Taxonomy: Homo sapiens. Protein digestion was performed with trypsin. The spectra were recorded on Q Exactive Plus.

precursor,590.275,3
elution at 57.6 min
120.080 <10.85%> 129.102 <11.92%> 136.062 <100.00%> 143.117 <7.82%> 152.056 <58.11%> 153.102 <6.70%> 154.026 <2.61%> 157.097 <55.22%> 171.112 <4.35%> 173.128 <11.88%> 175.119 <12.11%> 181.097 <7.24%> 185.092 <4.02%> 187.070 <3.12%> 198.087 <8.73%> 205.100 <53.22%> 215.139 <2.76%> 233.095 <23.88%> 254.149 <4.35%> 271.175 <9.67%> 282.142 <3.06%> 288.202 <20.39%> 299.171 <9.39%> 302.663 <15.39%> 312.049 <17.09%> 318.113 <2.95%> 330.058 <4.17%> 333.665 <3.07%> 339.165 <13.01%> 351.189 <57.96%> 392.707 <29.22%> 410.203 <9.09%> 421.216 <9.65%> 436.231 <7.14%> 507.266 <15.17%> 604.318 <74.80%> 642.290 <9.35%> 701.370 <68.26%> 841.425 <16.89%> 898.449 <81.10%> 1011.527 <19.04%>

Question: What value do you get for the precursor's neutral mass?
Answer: Multiplying (m/z − 1.00728) by 3 gives a neutral mass of 1767.803 Da.

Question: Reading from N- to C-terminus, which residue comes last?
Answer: Arginine, R.

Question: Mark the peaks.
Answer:
- 898.449: y9-H3PO4
- 604.318: y5
- 701.370: y6
- 351.189: y6++
- 205.100: a2
- 392.707: y7-H3PO4++
- 233.095: b2
- 1011.527: y10-H3PO4
- 841.425: y8-H3PO4
- 302.663: y5++
- 507.266: y4
- 175.119: y1
- 120.080: imm(F)
- 421.216: y8-H3PO4++
- 299.171: internal GIGA
- 642.290: b7-H2O
- 143.117: internal GI-CO
- 436.231: y3
- 171.112: internal GI
- 187.070: internal EG
- 318.113: internal MEG

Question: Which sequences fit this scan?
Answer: TMEGIGAIGGT(ph)PPAFNR
Confidence: very high
Alternative assignments: none found

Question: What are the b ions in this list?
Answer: b2.